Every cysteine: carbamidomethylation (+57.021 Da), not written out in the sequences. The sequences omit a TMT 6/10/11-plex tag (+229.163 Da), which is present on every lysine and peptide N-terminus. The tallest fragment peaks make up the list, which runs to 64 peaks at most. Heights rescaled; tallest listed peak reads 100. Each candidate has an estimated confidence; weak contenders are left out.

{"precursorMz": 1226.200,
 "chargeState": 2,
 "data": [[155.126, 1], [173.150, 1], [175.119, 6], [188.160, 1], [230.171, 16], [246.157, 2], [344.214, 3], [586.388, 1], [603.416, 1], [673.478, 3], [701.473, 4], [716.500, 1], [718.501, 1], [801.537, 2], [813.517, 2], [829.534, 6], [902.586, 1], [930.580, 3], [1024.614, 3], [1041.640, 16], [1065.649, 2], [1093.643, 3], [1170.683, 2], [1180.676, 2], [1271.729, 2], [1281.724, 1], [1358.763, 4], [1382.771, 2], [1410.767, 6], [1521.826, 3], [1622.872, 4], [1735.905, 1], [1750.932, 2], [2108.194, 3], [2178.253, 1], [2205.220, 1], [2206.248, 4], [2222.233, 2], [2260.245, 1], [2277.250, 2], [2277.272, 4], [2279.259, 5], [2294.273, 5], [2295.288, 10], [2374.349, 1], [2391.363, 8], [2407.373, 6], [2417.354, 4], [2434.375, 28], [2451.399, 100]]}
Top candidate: NKQTYSTEPNNLKAR (99%)
Bonds covered: 12 of 14
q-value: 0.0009
Species: Homo sapiens
Neutral mass: 2450.385 Da
Fragment assignments: y1 175.119 | cleaved tag 230.171 | y2 246.157 | b1 344.214 | y3-NH3 586.388 | y3 603.416 | a2 673.478 | b2 701.473 | y4 716.500 | a3 801.537 | y5-NH3 813.517 | b3 829.534 | a4 902.586 | b4 930.580 | y7-NH3 1024.614 | y7 1041.640 | a5 1065.649 | b5 1093.643 | y8 1170.683 | b6 1180.676 | y9 1271.729 | b7 1281.724 | y10 1358.763 | a8 1382.771 | b8 1410.767 | y11 1521.826 | y12 1622.872 | b11 1735.905 | y13 1750.932 | y14 2108.194 | a13 2178.253 | b13 2206.248 | b14-NH3 2260.245 | b14 2277.272 | prec 2451.399

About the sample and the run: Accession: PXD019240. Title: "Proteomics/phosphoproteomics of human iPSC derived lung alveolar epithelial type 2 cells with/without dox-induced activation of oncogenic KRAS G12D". The sample under study is from Homo sapiens. Experimental condition: strain: iPSC line with NKX2-1 GFP and SFTPC tdTomato reporters; material: iPSC-derived alveolar epithelial type 2 cells; genotype: doxycycline-inducible KRAS G12D in AAVS1; extract: whole proteome; tmt mix: doxycycline vs vehicle. The digestion used trypsin. The peptides were measured on Q Exactive HF-X. Note that fragments of known charge are reported as if singly charged.